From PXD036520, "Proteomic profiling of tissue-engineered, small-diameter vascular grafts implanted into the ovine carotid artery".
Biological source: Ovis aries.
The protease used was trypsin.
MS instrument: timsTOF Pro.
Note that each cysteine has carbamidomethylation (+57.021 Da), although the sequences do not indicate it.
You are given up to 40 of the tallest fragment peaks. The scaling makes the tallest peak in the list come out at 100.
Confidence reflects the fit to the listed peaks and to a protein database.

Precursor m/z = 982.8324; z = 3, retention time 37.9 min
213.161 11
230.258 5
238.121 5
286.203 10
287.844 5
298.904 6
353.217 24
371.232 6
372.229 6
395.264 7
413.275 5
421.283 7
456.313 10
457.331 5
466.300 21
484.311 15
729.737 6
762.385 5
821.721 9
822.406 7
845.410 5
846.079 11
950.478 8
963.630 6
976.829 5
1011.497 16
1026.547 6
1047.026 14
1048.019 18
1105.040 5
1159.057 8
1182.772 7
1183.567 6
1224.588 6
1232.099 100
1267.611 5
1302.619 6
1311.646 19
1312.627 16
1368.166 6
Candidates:
  VIISAPSADAPMFVMGVNHEKYNNTLK, probability 60%
Peak assignments: 1232.099 (y22^2), 466.300 (b5-18), 1011.497 (y17^2), 484.311 (b5), 1047.026 (y18^2), 213.161 (b2), 395.264 (b4-18), 1302.619 (y24-17^2), 1183.567 (y21^2), 976.829 (prec-18^3), 413.275 (b4), 1267.611 (y23^2)